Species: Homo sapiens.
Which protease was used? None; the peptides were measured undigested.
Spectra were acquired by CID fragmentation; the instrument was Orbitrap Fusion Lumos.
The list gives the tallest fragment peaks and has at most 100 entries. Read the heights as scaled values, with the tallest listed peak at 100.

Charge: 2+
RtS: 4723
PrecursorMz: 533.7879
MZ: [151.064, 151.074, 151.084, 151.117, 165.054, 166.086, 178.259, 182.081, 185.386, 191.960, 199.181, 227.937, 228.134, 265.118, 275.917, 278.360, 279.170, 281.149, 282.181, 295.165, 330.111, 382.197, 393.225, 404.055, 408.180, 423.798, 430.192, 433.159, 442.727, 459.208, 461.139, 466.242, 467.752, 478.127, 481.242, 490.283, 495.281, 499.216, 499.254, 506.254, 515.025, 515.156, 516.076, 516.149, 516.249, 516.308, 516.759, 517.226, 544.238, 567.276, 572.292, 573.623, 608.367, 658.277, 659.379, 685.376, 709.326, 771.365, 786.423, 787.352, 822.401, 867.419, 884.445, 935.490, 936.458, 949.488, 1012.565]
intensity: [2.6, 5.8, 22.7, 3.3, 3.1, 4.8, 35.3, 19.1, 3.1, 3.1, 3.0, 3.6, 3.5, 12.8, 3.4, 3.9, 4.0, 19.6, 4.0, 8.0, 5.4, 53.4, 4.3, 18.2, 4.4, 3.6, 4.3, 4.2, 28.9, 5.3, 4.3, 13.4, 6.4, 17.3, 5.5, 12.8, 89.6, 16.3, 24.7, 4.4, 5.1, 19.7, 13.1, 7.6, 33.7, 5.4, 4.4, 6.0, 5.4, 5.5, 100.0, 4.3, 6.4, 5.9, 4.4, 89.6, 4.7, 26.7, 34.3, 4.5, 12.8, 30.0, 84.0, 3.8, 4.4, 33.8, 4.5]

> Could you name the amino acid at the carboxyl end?
Valine, symbol V.

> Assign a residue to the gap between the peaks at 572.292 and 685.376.
The gap is 113.084, which matches leucine or isoleucine (L/I), residue mass 113.084.

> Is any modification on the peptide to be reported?
None.

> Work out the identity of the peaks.
572.29 is b5 | 495.28 is y4 | 685.38 is b6 | 382.20 is y3 | 786.42 is b7 | 949.49 is b8 | 281.15 is y2 | 265.12 is int TY | 608.37 is y5 | 459.21 is b4

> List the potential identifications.
LTDEILTYV (prob. 0.99)